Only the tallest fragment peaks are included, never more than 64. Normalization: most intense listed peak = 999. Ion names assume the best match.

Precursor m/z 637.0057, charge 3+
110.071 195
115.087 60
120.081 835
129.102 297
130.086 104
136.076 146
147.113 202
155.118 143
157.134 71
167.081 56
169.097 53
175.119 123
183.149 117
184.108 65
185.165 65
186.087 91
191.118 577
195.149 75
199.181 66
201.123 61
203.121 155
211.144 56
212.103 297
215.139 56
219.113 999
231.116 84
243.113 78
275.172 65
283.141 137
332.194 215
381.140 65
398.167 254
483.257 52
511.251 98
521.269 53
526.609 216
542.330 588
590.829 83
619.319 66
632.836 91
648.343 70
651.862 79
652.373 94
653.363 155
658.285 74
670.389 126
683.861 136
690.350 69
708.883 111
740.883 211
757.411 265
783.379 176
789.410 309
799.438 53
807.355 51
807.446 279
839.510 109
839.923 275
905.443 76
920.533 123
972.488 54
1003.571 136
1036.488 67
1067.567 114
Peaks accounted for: 147.113 is y1 +K, 275.172 is y3 +GA, 542.330 is y6 +PLG, 670.389 is y7 +Q, 807.446 is y8 +H, 920.533 is y9 +I, 1067.567 is y10 +M[Oxidation], 590.829 is y11++ +I, 648.343 is y12++ +D, 683.861 is y13++ +A, 740.883 is y14++ +N, 526.609 is y15+++ +P, 219.113 is b2 +FA, 332.194 is b3 +L, 789.410 is b14++, 129.102 is y1-H2O, 130.086 is y1-NH3, 201.123 is y2-NH3, 653.363 is y7-NH3, 1003.571 is y10-CH4SO, 651.862 is y13-CH4SO++, 708.883 is y14-CH4SO++, 191.118 is a2, 183.149 is int. LP-CO, 184.108 is int. PN-CO, 186.087 is int. NA, 211.144 is int. LP, 212.103 is int. PN, 283.141 is int. PNA, 398.167 is int. PNAD, 511.251 is int. PNADI, 658.285 is int. PNADIM[Oxidation], 110.071 is imm. H, 120.081 is imm. F
Candidates, best first:
1. FALPNADIM[Oxidation]IHQPLGGAK	99%
Modifications: oxidation on M9
Matched intensity: 72%
Backbone bonds with an ion: 14 of 17
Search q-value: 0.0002

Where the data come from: The protease here was trypsin. Run on Orbitrap Exploris 480, fragmented with HCD.